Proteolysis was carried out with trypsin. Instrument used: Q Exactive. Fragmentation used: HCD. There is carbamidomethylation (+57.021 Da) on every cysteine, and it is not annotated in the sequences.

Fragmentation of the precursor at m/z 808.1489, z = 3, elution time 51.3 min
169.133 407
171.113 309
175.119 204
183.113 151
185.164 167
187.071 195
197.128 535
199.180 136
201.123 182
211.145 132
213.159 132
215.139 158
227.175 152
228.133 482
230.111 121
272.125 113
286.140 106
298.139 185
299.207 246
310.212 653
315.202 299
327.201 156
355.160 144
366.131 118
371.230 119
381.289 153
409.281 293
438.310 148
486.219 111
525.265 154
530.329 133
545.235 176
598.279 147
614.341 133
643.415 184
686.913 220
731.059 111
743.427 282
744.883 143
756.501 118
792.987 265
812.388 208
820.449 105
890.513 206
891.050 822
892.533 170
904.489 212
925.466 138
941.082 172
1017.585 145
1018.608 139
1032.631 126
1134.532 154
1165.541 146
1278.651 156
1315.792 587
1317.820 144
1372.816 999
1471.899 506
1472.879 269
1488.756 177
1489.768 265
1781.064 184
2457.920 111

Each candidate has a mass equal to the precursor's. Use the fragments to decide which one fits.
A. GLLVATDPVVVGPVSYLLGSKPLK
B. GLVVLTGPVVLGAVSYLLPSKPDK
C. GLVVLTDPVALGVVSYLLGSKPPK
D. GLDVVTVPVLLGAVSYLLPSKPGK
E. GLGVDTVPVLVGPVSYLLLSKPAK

Answer E: GLGVDTVPVLVGPVSYLLLSKPAK. Per candidate, the matched b and y ions number 2 for A, 2 for B, 1 for C, 2 for D and 15 for E.

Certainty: high
Peaks accounted for: 315.202 is y_3, 530.329 is y_5, 643.415 is y_6, 756.501 is y_7, 1032.631 is y_9, 1315.792 is y_12, 1372.816 is y_13, 686.913 is y_13^2, 1471.899 is y_14, 792.987 is y_15^2, 1781.064 is y_17, 891.050 is y_17^2, 171.113 is b_2, 228.133 is b_3, 327.201 is b_4, 201.123 is y_2-17, 525.265 is b_6-18, 820.449 is b_9-18, 299.207 is a_4, 169.133 is internal VP-28, 185.164 is internal VL-28, 197.128 is internal VP, 199.180 is internal LL-28, 213.159 is internal VL, 227.175 is internal LL, 272.125 is internal GVD, 310.212 is internal PVL, 409.281 is internal VPVL